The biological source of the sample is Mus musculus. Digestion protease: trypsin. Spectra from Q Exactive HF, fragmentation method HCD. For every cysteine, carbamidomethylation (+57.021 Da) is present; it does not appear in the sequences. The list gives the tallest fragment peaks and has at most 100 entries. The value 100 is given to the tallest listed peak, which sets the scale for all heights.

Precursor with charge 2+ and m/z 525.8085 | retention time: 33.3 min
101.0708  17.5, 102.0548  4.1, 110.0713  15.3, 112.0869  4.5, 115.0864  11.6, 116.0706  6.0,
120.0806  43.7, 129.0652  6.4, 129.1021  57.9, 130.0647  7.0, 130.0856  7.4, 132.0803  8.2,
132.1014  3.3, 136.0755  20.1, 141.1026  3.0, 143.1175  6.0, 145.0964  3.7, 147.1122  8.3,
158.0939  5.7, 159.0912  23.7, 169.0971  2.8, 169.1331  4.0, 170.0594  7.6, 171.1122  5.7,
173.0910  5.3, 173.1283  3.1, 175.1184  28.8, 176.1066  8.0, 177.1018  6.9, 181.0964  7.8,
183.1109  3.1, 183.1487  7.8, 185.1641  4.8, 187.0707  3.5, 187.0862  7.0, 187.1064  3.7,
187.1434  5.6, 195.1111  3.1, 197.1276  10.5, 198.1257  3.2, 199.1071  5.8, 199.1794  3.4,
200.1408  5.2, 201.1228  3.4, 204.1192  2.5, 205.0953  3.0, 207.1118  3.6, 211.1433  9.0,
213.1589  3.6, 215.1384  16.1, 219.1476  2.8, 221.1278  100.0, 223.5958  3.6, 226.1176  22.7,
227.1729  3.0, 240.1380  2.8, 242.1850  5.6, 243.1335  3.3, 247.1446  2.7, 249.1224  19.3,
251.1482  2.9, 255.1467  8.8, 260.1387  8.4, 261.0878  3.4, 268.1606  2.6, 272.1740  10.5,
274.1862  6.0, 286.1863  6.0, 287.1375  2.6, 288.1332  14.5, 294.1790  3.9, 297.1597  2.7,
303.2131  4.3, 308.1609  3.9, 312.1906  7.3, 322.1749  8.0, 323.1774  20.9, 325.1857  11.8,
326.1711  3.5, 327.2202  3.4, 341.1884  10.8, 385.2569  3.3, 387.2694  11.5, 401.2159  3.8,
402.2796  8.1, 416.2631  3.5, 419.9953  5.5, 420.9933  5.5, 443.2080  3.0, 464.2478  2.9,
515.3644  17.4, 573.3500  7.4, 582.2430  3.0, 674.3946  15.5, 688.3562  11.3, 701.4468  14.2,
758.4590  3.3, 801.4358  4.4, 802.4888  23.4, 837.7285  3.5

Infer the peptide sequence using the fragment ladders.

The precursor m/z of 525.8085 at charge 2+ translates to a neutral mass of 1049.602 Da.

y ladder from the C-terminus, baseline water + proton = 19.018:
y1 147.1122: +128.0944 = K
y2 303.2131: +156.1009 = R
y3 402.2796: +99.0665 = V
y4 515.3644: +113.0848 = L/I
y5 701.4468: +186.0824 = W
y6 802.4888: +101.0420 = T
MH+ - last y ion: 248.12 = tentatively F + T, order unknown

What the steps support is <gap 248.12>TWLVRK; they leave the rest open. Leu and Ile weigh the same, so both are written L.

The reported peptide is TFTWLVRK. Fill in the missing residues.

TF accounts for the 248.12 gap (calc. 248.116).
Total: 1049.602 Da calculated, 1049.602 Da from the precursor.

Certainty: almost certain
Annotation: y1+ +K 147.1122, y2+ +R 303.2131, y3+ +V 402.2796, y4+ +L 515.3644, y5+ +W 701.4468, y6+ +T 802.4888, b2+ +TF 249.1224, y1-H2O+ 129.1021, y1-NH3+ 130.0856, y2-NH3+ 286.1863, y3-NH3+ 385.2569, a2+ 221.1278, a3+ 322.1749, int(TWL) 401.2159, imm R-NH3 112.0869, imm F 120.0806, imm W 159.0912